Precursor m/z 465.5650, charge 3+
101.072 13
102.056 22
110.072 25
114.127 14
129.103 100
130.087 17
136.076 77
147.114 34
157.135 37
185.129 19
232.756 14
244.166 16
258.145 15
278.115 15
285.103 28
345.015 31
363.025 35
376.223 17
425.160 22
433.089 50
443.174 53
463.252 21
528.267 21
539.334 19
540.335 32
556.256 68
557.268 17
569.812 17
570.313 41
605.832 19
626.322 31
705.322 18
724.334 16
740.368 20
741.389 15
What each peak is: {"147.114": "y1", "376.223": "y3", "463.252": "y4", "626.322": "y5", "740.368": "y6", "285.103": "b2", "443.174": "b4", "556.256": "b5", "129.103": "y1-H2O", "130.087": "y1-NH3", "258.145": "y2-NH3", "425.160": "b4-H2O", "528.267": "a5", "157.135": "int(AI-CO)", "185.129": "int(AI)", "278.115": "int(NY)", "101.072": "imm Q", "110.072": "imm H", "136.076": "imm Y"}
Best candidate: M[Oxidation]HSAIVNYSTQK (very strong)
Modified residues: oxidation on M1; Matched intensity: 63%; Backbone bonds with an ion: 8 of 11; Protein: Carnitine O-acetyltransferase, mitochondrial (CAT2, P32796); Protein's organism: Saccharomyces cerevisiae; Order not shown by the fragments: M1-H2, S3-A4, T10-Q11

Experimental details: Sample species: Saccharomyces cerevisiae. Experimental condition: material: mitochondria; genotype: fmp40 deletion; method: Orbitrap Exploris 480, DDA positive mode. Enzymatic digestion was performed using trypsin. Fragmentation by HCD.